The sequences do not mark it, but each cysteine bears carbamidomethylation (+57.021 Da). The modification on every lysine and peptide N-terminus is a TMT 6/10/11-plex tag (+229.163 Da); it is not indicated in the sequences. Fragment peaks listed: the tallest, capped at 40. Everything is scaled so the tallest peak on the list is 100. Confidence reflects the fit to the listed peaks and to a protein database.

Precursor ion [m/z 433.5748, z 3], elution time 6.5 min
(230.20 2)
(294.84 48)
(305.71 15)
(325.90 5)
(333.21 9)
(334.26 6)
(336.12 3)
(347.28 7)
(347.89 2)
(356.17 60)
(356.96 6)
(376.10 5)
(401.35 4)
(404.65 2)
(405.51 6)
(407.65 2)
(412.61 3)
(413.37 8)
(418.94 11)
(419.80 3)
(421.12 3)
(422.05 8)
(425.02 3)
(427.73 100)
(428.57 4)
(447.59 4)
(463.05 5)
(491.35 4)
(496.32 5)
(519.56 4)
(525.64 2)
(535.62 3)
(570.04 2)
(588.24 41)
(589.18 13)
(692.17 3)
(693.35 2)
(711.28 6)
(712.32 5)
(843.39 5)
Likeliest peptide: EHNTPDK
Reliability: 0.95
Lower-ranked matches: -
Modified residues: only the fixed ones
Calculated mass: 1297.7032 Da
Explained intensity: 70%
Cleavages seen: 5 of 6
Precursor neutral mass: 1297.703 Da
Explained peaks: 427.73 -> prec-H2O^3+; 356.17 -> b(4)^2+; 294.84 -> y(3)^2+; 588.24 -> y(3); 305.71 -> b(3)^2+; 589.18 -> y(3) M+1; 711.28 -> b(4); 496.32 -> b(2); 376.10 -> y(1); 491.35 -> y(2)

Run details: Species in the dataset: Homo sapiens and Mus musculus. The sample: material: sorted blood reticulocytes; method: TMT multiplexed, SPS-MS3 with FAIMS; fraction: BPRP fraction 06. Cleaved with trypsin. Fragmentation was carried out by CID. The fragment scans are low resolution (about ±0.5 m/z).